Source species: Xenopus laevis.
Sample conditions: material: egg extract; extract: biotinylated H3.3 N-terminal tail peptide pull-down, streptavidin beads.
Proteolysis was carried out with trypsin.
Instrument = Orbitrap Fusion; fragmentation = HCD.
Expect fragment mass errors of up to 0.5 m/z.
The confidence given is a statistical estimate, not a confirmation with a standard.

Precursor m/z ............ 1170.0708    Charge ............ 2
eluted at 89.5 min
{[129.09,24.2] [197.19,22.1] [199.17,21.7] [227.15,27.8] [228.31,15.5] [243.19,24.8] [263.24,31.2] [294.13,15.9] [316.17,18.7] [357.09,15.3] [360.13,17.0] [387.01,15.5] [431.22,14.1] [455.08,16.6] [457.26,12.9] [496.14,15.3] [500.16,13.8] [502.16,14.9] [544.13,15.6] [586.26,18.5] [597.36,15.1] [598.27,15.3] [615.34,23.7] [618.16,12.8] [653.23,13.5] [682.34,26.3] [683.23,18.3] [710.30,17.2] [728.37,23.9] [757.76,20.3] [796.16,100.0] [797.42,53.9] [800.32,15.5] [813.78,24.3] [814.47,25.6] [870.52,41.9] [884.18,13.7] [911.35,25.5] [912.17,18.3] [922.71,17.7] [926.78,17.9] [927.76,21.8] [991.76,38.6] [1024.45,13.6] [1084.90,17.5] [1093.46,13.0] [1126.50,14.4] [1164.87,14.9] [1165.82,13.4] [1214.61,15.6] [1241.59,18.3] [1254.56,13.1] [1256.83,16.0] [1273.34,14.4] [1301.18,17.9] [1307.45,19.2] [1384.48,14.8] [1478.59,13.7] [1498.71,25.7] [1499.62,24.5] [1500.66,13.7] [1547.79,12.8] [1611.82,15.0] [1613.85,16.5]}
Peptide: LLTEEAAIDEETLDPNQYFK
Probability: 99%
Also possible: n/a
Formula: C104H159N23O38; Calculated mass: 2338.1216 Da; Precursor error: +2.3 ppm; Matched intensity: 30%; Bond coverage: 9 of 19; Neutral mass: 2338.127 Da; Residues whose order the peaks leave open: T3-E5, D9-E10, D14-Y18, F19-K20
Ions assigned: 294.13 [y2]; 911.35 [y7]; 1024.45 [y8]; 1254.56 [y10]; 1498.71 [y12]; 1611.82 [y13]; 227.15 [b2]; 586.26 [b5]; 728.37 [b7]; 1214.61 [b11]; 129.09 [y1-18]; 682.34 [y5-17]; 797.42 [y13-18^2]; 710.30 [b7-18]; 199.17 [a2]; 457.26 [y3 or b4]; 912.17 [y7 isotope]; 1499.62 [y12 isotope]